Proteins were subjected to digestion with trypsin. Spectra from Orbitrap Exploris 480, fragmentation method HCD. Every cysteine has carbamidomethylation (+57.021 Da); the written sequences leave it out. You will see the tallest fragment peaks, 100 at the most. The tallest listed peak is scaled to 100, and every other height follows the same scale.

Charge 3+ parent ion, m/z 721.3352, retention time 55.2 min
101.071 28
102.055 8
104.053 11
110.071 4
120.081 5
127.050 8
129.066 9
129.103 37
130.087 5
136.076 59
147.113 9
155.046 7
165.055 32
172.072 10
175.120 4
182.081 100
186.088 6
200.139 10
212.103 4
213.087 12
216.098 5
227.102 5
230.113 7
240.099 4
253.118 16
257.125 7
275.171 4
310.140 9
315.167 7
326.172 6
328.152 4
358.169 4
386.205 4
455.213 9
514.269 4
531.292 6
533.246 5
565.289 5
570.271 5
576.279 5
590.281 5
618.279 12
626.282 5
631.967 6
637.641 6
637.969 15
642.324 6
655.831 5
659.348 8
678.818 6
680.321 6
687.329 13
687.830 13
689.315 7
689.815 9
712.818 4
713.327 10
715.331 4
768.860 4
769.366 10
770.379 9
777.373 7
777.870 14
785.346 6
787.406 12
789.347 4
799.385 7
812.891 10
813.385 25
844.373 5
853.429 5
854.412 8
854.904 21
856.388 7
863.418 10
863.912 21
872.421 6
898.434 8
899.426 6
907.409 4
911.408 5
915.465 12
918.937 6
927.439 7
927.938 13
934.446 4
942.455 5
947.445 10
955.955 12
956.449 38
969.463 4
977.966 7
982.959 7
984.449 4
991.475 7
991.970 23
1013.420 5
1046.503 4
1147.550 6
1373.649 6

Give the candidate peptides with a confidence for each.
GNPDIEYPETMQQQQQQK
Match probability: 0.99

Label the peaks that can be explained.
[(101.071, "Q immonium"), (102.055, "E immonium"), (104.053, "M immonium"), (129.103, "y1-H2O"), (130.087, "y1-NH3"), (136.076, "Y immonium"), (147.113, "y1"), (155.046, "b2-NH3"), (172.072, "b2"), (275.171, "y2"), (310.140, "int(PET-H2O)"), (326.172, "int(PDI)"), (328.152, "int(PET)"), (386.205, "y3-NH3"), (455.213, "int(PDIE)"), (531.292, "y4"), (618.279, "int(PDIEY)"), (626.282, "b6"), (642.324, "y5-NH3"), (659.348, "y5"), (678.818, "y11-NH3++"), (687.329, "y11++"), (687.830, "y11++ iso1"), (715.331, "parent-H2O+++"), (768.860, "y12++"), (770.379, "y6-NH3"), (787.406, "y6"), (789.347, "b7"), (898.434, "y7-NH3"), (915.465, "y7"), (947.445, "y15++"), (1046.503, "y8"), (1147.550, "y9"), (1373.649, "y11")]

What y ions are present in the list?
y1, y2, y4, y5, y6, y7, y8, y9, y11, y12 and y15.

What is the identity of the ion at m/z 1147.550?
The ion at m/z 1147.550 is y9, corresponding to the last 9 residues (TMQQQQQQK), charge 1+.

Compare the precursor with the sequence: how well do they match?
Compared with the calculated m/z (721.3321), the error amounts to +4.2 ppm.